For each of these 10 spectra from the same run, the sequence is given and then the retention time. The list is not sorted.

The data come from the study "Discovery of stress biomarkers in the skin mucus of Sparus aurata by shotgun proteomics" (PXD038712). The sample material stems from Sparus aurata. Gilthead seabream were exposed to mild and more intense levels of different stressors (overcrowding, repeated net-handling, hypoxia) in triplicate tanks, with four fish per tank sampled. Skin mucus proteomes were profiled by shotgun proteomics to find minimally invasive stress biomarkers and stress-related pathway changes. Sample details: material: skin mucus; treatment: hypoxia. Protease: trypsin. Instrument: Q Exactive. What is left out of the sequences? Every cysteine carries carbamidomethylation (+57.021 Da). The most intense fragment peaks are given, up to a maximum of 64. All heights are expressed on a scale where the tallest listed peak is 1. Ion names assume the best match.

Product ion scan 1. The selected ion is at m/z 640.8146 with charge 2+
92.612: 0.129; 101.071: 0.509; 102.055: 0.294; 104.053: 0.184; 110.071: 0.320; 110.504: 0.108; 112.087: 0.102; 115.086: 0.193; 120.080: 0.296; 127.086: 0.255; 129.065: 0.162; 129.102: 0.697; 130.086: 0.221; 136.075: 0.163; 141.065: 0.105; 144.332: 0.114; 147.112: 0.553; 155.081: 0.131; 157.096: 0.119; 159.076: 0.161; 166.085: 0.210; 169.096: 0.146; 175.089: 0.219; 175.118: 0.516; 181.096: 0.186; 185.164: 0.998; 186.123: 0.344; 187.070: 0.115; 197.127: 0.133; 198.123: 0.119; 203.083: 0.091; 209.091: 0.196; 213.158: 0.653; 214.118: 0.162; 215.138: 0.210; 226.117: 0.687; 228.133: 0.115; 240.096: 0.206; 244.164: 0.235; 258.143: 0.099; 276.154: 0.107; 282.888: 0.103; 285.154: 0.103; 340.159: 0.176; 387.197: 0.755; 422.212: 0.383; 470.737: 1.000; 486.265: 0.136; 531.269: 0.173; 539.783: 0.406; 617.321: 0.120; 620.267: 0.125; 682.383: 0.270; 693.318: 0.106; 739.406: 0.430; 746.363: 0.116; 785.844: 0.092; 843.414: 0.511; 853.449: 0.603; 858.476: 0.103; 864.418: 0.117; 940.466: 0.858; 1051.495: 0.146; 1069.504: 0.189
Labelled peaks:
ion	m/z
immonium Q	101.071
immonium R-NH3	112.087
y1	175.118
y3	387.197
y4	486.265
y10-NH3²⁺	531.269
y10²⁺	539.783
y6	682.383
y7	739.406
y8	853.449
Peptide call: DSPQNGPVVPDR
Match confidence: near certain
Apparently also in the isolation window: IVEPPENVQEK (2+, m/z 641.34): y1 147.112, b2 213.158, y2 276.154, y5 617.321, y6 746.363, y7 843.414, y8 940.466, y9 1069.504
tR = 32.6 min

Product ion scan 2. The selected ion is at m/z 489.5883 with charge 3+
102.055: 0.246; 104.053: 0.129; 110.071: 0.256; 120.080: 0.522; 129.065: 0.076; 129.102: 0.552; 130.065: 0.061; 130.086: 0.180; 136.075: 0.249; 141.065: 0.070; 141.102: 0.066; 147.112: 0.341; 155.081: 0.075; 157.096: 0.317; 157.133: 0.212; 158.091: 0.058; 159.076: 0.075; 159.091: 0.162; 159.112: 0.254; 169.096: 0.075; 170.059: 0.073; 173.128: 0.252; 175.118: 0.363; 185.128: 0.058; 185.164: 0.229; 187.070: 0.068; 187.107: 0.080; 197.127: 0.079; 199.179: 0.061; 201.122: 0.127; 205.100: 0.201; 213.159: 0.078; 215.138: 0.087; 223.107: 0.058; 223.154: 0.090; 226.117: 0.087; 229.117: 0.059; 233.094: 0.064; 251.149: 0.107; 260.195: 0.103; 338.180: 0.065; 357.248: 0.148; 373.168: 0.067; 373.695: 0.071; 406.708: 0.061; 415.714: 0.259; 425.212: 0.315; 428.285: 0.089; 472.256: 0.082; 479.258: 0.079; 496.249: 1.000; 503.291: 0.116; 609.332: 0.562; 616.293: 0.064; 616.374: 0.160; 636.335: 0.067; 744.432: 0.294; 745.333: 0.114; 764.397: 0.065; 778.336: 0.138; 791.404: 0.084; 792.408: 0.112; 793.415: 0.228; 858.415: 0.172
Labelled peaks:
ion	m/z
immonium E	102.055
immonium Y	136.075
y1-NH3	158.091
y1	175.118
b2-H2O	226.117
y2	338.180
b6²⁺	373.168
y3	425.212
y4	496.249
y5	609.332
b5	616.293
b6	745.333
b7	858.415
Peptide call: DKKEDELLASYR
Match confidence: near certain
tR = 51.5 min

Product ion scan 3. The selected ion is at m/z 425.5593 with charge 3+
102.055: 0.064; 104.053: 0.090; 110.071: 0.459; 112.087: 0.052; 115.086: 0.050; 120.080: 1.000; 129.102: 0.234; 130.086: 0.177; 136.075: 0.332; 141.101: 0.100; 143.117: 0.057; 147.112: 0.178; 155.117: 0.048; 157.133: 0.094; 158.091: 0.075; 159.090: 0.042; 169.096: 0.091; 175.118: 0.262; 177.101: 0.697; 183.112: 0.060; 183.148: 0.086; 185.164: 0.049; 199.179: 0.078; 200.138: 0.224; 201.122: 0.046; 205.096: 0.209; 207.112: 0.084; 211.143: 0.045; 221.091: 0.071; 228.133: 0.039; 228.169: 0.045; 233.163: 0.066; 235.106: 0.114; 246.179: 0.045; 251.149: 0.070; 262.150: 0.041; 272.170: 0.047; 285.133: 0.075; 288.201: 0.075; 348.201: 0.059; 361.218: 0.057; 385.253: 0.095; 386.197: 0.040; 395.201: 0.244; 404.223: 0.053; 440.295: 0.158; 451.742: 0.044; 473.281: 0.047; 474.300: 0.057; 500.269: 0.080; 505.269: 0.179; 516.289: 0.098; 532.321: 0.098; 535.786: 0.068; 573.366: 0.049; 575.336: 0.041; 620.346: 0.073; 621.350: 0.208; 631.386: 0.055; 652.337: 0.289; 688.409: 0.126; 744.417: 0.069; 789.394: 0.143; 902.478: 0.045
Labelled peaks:
ion	m/z
immonium H	110.071
immonium R-NH3	112.087
immonium F	120.080
int. AP-CO	141.101
y1-NH3	158.091
int. AP	169.096
y1	175.118
a2	177.101
int. PL-CO	183.148
b2	205.096
int. PL	211.143
int. LH	251.149
y2	262.150
int. HF	285.133
int. PLH	348.201
y7-H2O²⁺	386.197
y7²⁺	395.201
y4	404.223
y8²⁺	451.742
y9²⁺	500.269
y5	505.269
y10²⁺	535.786
y6	652.337
y7	789.394
y8	902.478
Peptide call: GFAPLHFTAASR
Match confidence: near certain
tR = 83.0 min

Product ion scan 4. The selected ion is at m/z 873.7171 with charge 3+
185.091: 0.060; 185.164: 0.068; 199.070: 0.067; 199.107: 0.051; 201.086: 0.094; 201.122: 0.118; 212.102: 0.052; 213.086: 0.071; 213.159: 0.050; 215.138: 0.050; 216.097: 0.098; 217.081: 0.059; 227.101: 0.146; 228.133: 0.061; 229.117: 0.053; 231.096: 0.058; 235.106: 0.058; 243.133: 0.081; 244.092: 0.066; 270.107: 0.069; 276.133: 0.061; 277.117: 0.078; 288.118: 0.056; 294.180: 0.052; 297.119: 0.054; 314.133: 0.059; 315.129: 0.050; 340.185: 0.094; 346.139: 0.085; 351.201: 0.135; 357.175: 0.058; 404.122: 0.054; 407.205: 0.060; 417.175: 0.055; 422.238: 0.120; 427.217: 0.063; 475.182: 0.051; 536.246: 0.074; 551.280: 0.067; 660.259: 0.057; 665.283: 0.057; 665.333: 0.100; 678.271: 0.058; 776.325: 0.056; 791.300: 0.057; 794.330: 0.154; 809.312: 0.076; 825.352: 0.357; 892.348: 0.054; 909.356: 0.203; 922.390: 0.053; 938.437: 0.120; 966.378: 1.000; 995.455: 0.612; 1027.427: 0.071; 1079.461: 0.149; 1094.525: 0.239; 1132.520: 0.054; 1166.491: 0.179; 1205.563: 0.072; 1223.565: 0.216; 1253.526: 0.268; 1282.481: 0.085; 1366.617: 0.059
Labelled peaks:
ion	m/z
b2	201.086
b3-H2O	270.107
b3	288.118
int. ESP	314.133
int. PEL	340.185
y3	407.205
b4-H2O	417.175
int. SPEL	427.217
y8-NH3²⁺	475.182
y4	536.246
y5	665.283
y6-H2O	776.325
y6	794.330
y7	909.356
b8-H2O	922.390
y8	966.378
b9	1027.427
y9	1079.461
y10	1166.491
b11	1253.526
b12	1366.617
Peptide call: AESFFQTESPELSSIGDEEETMR
Match confidence: near certain
Apparently also in the isolation window: ESFEGQMTEENIEVGICNEAGFK (3+, m/z 873.38): b2 217.081, y2 294.180, y3 351.201, y4 422.238, y5 551.280, b6 678.271, b7 809.312, y7 825.352, y8 938.437, y9 995.455, y10 1094.525, y11 1223.565, b11 1282.481
tR = 128.5 min

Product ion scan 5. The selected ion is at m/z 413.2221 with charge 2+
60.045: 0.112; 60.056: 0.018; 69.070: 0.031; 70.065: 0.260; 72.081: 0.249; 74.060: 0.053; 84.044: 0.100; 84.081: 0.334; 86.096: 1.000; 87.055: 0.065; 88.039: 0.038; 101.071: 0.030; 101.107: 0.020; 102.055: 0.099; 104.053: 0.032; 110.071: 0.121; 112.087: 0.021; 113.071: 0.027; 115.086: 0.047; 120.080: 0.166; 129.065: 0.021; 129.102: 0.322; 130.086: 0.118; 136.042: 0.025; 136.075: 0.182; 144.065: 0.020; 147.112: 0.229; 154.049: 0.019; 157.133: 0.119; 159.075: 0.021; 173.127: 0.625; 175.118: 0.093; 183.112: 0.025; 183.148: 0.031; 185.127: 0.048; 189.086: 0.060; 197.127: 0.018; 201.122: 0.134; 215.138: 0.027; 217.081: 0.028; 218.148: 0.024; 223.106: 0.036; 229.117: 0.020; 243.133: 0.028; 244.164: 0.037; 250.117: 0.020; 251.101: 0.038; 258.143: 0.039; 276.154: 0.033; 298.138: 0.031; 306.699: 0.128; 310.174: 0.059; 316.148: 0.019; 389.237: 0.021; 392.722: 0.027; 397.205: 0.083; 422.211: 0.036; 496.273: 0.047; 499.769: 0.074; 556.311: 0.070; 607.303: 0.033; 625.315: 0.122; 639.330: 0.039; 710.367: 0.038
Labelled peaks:
ion	m/z
a1	60.045
immonium V	72.081
immonium E-H2O	84.044
immonium K-NH3	84.081
immonium L/I	86.096
immonium K	101.107
immonium E	102.055
y1-H2O	129.102
y1-NH3	130.086
immonium Y	136.075
y1	147.112
a2	173.127
b2-H2O	183.112
b2	201.122
int. LE-CO	215.138
int. SY-CO	223.106
int. EV	229.117
int. LE	243.133
int. SY	251.101
int. EVS-H2O	298.138
y2	310.174
int. EVS	316.148
y3	397.205
y4	496.273
y5-H2O	607.303
y5	625.315
Peptide call: SLEVSYK
Match confidence: near certain
tR = 32.9 min

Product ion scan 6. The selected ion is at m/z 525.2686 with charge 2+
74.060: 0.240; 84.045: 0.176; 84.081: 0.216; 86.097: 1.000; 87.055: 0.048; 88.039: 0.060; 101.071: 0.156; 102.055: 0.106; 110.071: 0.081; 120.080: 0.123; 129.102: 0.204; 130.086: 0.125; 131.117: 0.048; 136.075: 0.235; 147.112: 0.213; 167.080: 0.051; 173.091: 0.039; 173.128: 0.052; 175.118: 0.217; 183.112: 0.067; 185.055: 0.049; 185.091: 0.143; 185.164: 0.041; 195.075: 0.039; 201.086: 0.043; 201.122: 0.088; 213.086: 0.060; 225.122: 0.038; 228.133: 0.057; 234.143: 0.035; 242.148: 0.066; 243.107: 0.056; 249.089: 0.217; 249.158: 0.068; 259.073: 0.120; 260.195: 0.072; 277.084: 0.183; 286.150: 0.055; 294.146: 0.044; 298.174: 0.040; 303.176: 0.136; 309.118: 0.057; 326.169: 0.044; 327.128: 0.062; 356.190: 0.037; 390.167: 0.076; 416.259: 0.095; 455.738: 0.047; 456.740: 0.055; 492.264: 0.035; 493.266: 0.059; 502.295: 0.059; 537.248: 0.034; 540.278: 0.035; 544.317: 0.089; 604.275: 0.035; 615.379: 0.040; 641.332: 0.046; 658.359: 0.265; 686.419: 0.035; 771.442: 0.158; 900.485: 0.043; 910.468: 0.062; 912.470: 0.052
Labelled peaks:
ion	m/z
immonium E-H2O	84.045
immonium K-NH3	84.081
immonium L/I	86.097
immonium N	87.055
immonium Q	101.071
immonium E	102.055
y1-H2O	129.102
y1-NH3	130.086
y1	147.112
b2-CH4SO	213.086
a2	249.089
b2-H2O	259.073
y2	260.195
b2	277.084
int. LNQ	356.190
precursor-CH4SO²⁺	493.266
y4	502.295
y5	615.379
y6	686.419
Peptide call: M[+15.9949]ESALNQLK
Match confidence: near certain
tR = 45.8 min

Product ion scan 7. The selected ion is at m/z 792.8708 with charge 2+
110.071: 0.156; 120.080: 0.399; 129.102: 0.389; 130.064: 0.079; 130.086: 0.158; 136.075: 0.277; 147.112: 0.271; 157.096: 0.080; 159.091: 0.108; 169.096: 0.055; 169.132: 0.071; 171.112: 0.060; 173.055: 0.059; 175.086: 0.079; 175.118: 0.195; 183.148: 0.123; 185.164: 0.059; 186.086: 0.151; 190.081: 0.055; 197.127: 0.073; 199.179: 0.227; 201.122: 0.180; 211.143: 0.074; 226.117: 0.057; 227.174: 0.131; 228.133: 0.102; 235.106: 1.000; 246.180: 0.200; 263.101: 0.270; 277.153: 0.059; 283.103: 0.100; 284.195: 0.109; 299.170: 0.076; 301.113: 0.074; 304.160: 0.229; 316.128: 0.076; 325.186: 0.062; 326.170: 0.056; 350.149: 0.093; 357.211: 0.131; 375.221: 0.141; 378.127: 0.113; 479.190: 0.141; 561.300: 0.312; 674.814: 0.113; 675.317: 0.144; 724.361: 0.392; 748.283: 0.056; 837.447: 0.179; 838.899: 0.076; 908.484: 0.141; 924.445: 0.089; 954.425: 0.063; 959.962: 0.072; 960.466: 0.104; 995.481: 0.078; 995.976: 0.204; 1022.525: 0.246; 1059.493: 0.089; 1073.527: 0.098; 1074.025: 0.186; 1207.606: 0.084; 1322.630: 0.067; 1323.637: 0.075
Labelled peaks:
ion	m/z
immonium F	120.080
y1-H2O	129.102
y1-NH3	130.086
immonium Y	136.075
y1	147.112
immonium W	159.091
int. DG	173.055
int. GQ	186.086
a2	235.106
y2	246.180
b2	263.101
int. IY	277.153
int. NAI	299.170
int. DGQ	301.113
int. WE	316.128
int. YW	350.149
y3-H2O	357.211
y3	375.221
b3	378.127
int. YWE	479.190
y4	561.300
y5	724.361
b7	748.283
y6	837.447
y7	908.484
y8	1022.525
y10	1207.606
y11	1322.630
y11 13C	1323.637
Peptide call: DFDGQNAIYWEVK
Match confidence: near certain
tR = 116.7 min

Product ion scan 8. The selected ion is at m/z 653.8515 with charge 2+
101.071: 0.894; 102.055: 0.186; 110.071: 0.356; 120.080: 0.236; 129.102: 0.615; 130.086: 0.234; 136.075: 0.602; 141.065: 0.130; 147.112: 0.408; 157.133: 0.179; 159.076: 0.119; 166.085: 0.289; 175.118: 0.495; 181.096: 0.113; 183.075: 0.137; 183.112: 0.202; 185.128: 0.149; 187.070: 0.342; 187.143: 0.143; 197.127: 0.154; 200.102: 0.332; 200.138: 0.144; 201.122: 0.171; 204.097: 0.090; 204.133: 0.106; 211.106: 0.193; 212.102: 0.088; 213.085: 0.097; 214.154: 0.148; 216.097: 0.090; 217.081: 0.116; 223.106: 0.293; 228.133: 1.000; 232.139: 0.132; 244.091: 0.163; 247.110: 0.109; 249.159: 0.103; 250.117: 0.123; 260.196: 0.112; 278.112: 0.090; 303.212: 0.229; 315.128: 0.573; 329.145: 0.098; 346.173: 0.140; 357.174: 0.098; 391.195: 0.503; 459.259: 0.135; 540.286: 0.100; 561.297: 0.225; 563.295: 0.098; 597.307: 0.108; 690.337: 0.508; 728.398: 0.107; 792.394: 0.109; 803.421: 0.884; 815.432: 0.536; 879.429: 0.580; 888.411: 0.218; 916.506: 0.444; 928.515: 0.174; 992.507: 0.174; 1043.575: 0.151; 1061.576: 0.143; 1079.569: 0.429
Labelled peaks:
ion	m/z
immonium E	102.055
immonium Y	136.075
y1	175.118
a2	200.138
b2-NH3	211.106
b2	228.133
y2	303.212
b3	391.195
y8²⁺	540.286
y4	561.297
y9²⁺	597.307
y5	690.337
b6-H2O	728.398
y6	803.421
y7	916.506
y8	1079.569
Peptide call: LNYLLEEEKR
Match confidence: near certain
Apparently also in the isolation window: ADQISTQQLM[+15.9949]R (2+, m/z 653.82): b2 187.070, b3 315.128, y4 563.295, y6 792.394, y7 879.429, y8 992.507
tR = 54.3 min

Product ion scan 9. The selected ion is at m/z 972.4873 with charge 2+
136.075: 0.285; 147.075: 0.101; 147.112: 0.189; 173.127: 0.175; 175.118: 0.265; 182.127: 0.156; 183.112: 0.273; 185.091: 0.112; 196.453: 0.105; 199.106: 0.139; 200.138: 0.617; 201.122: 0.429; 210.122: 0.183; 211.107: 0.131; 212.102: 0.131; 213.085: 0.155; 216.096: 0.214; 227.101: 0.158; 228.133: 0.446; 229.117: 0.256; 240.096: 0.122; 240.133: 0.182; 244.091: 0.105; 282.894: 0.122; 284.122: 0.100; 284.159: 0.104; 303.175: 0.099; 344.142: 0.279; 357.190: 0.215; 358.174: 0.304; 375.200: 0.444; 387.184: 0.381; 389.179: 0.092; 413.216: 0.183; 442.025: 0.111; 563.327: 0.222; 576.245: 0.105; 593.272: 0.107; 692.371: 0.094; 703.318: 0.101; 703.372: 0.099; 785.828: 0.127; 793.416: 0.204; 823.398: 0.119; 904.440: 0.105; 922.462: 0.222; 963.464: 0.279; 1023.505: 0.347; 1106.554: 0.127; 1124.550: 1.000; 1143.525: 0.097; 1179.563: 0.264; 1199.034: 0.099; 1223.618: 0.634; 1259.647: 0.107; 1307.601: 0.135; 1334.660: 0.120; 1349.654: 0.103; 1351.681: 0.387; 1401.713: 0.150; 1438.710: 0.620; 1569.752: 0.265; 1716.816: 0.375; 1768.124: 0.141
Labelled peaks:
ion	m/z
int. VT-CO	173.127
y1	175.118
int. VT-H2O	183.112
a2	200.138
int. VT	201.122
b2-H2O	210.122
b2-NH3	211.107
int. SQ	216.096
b2	228.133
y2	303.175
b3-H2O	357.190
b3-NH3	358.174
b3	375.200
y4	563.327
b5-NH3	576.245
b5	593.272
y5	692.371
b6-H2O	703.318
y6	793.416
y7-H2O	904.440
y7	922.462
precursor-H2O²⁺	963.464
y8	1023.505
y9	1124.550
y10	1223.618
y11-NH3	1334.660
y11	1351.681
y12	1438.710
y13	1569.752
y14	1716.816
Peptide call: QVFMSQVTTETEFLQR
Match confidence: very likely
tR = 120.9 min

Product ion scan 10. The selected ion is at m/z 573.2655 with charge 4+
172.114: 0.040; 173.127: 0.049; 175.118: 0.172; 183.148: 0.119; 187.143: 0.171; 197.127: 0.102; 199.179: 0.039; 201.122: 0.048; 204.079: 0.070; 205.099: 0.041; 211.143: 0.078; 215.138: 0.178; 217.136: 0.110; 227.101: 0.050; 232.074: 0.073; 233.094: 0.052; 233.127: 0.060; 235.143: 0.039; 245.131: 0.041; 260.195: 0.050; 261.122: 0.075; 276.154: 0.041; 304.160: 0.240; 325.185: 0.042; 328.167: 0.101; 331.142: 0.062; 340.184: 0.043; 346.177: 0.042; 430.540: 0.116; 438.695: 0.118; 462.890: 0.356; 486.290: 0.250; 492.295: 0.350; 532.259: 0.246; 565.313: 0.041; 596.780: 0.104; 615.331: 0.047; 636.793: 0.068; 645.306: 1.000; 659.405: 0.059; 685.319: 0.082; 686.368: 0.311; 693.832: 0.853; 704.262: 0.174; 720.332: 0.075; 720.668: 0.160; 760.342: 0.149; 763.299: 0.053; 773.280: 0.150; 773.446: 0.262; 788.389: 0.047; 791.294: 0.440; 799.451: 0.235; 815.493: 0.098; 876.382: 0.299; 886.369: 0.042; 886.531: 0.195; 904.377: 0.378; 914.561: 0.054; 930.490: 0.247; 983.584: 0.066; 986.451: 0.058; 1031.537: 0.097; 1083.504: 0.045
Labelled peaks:
ion	m/z
int. SL-CO	173.127
y1	175.118
int. LP-CO	183.148
int. SL	201.122
int. LP	211.143
int. PE	227.101
y2	304.160
y10³⁺	430.540
y11³⁺	462.890
y8²⁺	532.259
y9²⁺	596.780
y10-NH3²⁺	636.793
y10²⁺	645.306
y11-NH3²⁺	685.319
y11²⁺	693.832
b6	704.262
y18³⁺	720.332
y18³⁺ 13C	720.668
y6	760.342
a7	763.299
b7-H2O	773.280
b7	791.294
a8	876.382
b8-H2O	886.369
b8	904.377
Peptide call: MGERDDSLPPEFRPTEEER
Match confidence: near certain
tR = 74.9 min